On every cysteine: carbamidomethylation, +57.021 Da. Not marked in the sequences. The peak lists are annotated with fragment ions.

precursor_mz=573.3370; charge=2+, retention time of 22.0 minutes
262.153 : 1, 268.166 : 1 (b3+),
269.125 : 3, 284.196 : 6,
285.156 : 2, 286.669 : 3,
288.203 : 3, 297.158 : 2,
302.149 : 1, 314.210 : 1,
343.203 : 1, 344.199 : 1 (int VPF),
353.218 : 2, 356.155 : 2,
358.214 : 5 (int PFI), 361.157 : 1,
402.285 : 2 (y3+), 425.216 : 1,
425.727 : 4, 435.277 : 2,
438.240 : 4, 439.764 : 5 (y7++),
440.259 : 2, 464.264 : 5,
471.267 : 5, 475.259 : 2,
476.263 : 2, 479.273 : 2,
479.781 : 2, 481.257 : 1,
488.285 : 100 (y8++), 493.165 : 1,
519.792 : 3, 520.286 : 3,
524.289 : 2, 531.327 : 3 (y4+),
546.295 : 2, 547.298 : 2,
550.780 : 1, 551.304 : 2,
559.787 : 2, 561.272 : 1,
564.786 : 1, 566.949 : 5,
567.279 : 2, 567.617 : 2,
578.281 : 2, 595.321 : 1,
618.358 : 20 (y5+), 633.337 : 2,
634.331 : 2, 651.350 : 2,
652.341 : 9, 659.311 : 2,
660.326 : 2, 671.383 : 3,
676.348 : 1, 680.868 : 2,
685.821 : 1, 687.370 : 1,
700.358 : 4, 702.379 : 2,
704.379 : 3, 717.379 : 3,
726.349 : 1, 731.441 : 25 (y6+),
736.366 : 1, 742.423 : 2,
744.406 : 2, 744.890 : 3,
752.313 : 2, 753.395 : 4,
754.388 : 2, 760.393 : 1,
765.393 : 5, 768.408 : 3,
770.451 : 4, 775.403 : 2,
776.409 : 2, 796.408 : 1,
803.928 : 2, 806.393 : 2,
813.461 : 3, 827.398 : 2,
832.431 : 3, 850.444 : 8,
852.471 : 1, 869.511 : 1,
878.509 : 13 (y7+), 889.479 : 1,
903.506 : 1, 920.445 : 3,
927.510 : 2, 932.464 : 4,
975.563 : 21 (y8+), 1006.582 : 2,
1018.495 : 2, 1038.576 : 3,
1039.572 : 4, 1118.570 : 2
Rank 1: AVPFISEVKR, probability 99%
Mods: none; Calculated mass: 1144.6604 Da; Error: -0.9 ppm; Share of listed intensity explained: 48%; Bonds covered: 6 of 9; Organism: Myxococcus xanthus; Precursor neutral mass: 1144.659 Da; Stretches of unproven order: A1-V2, V8-R10
Probable second peptide in the scan: VNAIIKLPEGAAAPQAAEARPAK/4 at m/z 572.33, with b3+ (285.156) | y6+ (671.383) | y7+ (742.423) | y8+ (813.461) | y10+ (1038.576)

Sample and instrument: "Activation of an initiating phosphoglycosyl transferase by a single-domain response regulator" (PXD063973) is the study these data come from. Species sampled: Myxococcus xanthus DK 1622. Recorded for this sample: strain: DK1622 background; material: cells. enzyme=trypsin. Fragmentation by HCD; spectra measured on Orbitrap Exploris 480.